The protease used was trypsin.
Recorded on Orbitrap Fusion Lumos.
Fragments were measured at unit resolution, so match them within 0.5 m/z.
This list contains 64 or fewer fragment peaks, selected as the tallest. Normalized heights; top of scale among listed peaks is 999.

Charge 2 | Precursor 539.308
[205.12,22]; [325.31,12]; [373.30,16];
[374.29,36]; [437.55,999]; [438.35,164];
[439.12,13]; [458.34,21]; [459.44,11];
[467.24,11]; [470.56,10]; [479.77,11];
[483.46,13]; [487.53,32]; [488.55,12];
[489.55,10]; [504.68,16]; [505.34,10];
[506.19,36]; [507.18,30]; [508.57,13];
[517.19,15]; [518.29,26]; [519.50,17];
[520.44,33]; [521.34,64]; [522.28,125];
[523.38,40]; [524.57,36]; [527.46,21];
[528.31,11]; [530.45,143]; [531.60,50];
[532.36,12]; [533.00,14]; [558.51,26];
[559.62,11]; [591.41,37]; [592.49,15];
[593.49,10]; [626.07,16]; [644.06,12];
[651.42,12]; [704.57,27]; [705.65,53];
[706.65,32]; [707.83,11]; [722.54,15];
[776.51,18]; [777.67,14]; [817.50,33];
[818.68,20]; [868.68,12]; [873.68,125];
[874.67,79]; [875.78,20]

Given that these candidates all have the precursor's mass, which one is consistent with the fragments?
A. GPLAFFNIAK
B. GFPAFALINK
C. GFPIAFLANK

GFPAFALINK, option B.

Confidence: near certain, 99%
Peak assignments: b2 205.12, y3 374.29, y8²⁺ 437.55, y4 487.53, y4+i 488.55, b5 520.44, precursor-H2O²⁺ 530.45, y5 558.51, y5+i 559.62, b6 591.41, b6+i 592.49, b7 704.57, y6 705.65, y6+i 706.65, b8 817.50, b8+i 818.68, y8 873.68, y8+i 874.67